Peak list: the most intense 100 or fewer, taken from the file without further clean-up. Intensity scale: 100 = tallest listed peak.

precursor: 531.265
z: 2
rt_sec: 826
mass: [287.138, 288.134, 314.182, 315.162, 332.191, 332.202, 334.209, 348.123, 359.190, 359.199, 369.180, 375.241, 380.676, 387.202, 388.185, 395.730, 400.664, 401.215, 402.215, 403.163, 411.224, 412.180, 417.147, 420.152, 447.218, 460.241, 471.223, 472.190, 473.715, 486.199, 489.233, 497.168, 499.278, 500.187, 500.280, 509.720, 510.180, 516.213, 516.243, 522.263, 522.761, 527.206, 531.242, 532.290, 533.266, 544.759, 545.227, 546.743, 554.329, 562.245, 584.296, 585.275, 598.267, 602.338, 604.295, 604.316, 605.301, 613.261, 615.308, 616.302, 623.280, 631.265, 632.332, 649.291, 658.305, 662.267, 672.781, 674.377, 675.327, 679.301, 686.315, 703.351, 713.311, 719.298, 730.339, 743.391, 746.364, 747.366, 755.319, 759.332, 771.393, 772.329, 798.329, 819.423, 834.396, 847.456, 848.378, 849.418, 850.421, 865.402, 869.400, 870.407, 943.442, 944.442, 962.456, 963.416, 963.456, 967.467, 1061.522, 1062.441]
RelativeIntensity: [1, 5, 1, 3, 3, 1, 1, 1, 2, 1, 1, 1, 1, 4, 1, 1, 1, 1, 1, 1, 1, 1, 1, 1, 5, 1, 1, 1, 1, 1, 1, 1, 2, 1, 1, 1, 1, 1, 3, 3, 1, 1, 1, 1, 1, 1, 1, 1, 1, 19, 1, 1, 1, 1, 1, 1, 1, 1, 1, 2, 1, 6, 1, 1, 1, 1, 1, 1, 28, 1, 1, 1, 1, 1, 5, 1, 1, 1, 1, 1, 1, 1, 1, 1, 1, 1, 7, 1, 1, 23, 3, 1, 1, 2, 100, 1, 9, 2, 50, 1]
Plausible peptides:
* VPW(+3.99)IDDQGK (confidence 0.90)
Calculated mass: 1060.5189 Da | Source protein: Glutamate dehydrogenase (Amuc_2051, B2UP90) | Protein's organism: Akkermansia muciniphila | Residues whose order the peaks leave open: Q7-K9
Ions assigned: 962.46 y8 | 1061.52 p | 675.33 y6 | 865.40 y7 | 562.25 y5 | 963.46 y8 isotope | 848.38 y7-NH3 | 631.27 internal PW(+3.99)IDD | 447.22 y4 | 288.13 internal PW(+3.99) | 730.34 b6 | 387.20 b3 | 522.26 p-H2O++ | 332.19 y3 | 516.24 internal PW(+3.99)ID | 315.16 y3-NH3 | 944.44 y8-H2O | 314.18 y3-H2O | 658.31 y6-NH3 | 615.31 b5 | 759.33 internal PW(+3.99)IDDQ | 401.22 internal PW(+3.99)I | 522.76 p-H2O++ isotope

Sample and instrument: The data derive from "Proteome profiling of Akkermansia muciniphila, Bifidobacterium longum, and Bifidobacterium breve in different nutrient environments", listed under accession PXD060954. The sample was taken from Akkermansia muciniphila ATCC BAA-835. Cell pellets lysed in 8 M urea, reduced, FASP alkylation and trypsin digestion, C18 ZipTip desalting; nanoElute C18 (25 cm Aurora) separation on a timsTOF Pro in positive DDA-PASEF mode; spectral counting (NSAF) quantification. Experimental condition: strain: ATCC BAA-835; treatment: monoculture; medium: BHI base medium; material: cell pellet; time: 24 h. The proteins underwent trypsin digestion. Mass spectrometer: timsTOF Pro.